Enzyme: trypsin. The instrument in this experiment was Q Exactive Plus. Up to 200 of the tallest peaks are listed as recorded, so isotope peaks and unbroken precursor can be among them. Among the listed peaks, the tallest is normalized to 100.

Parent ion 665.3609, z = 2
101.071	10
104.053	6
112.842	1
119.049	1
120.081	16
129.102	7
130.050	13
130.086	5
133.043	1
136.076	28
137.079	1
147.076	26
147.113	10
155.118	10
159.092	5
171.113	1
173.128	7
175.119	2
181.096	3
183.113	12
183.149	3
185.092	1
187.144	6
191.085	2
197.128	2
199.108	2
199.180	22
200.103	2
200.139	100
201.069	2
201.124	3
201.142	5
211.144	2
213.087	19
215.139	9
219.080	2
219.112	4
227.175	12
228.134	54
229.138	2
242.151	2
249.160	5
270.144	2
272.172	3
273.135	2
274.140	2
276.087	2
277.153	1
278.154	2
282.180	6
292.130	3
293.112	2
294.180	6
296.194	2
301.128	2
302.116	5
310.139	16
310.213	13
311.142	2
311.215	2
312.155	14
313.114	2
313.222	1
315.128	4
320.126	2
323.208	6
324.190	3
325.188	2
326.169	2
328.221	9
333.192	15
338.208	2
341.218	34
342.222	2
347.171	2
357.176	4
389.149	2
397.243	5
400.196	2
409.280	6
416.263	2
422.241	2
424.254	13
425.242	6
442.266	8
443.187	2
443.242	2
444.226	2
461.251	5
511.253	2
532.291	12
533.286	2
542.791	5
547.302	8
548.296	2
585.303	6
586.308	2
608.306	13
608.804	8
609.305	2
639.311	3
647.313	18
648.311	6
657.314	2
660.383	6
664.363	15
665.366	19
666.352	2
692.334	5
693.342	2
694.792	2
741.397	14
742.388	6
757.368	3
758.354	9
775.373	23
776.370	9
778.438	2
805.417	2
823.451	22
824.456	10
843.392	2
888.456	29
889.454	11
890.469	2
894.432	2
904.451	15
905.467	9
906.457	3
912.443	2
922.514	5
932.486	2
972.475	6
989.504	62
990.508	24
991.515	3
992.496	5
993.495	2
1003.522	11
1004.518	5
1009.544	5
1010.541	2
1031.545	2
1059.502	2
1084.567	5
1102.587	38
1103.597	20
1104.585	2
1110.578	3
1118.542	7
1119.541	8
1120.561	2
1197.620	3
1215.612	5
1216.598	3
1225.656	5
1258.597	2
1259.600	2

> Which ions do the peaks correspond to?
147.113 is y1, 333.192 is y2, 461.251 is y3, 532.291 is y4, 647.313 is y5, 775.373 is y6, 888.456 is y7, 989.504 is y8, 1102.587 is y9, 228.134 is b2, 341.218 is b3, 442.266 is b4, 129.102 is y1-H2O, 130.086 is y1-NH3, 443.242 is y3-H2O, 444.226 is y3-NH3, 757.368 is y6-H2O, 758.354 is y6-NH3, 972.475 is y8-NH3, 542.791 is y9-H2O 2+, 323.208 is b3-H2O, 324.190 is b3-NH3, 424.254 is b4-H2O, 425.242 is b4-NH3, 200.139 is a2, 313.222 is a3, 665.366 is precursor 2+, 187.144 is int. LT-CO, 197.128 is int. LT-H2O, 199.180 is int. LL-CO, 200.103 is int. AQ, 215.139 is int. LT, 227.175 is int. LL, 242.151 is int. LQ, 310.213 is int. LLT-H2O, 315.128 is int. QDA, 328.221 is int. LLT, 357.176 is int. LQD, 443.187 is int. QDAQ, 101.071 is Imm-Q, 159.092 is Imm-W, 201.142 is a2 isotope, 229.138 is b2 isotope, 311.215 is int. LLT-H2O isotope, 342.222 is b3 isotope, 648.311 is y5 isotope, 776.370 is y6 isotope, 889.454 is y7 isotope, 990.508 is y8 isotope, 991.515 is y8 2nd isotope, 1103.597 is y9 isotope

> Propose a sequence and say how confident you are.
NLLTLQDAQWK (99%)
Probable second peptide in the scan: IPDVYGVYQFK [z=2] - 211.144 is b2, 294.180 is y2, 326.169 is b3, 422.241 is y3, 585.303 is y4, 741.397 is y6, 904.451 is y7, 1003.522 is y8, 1215.612 is y10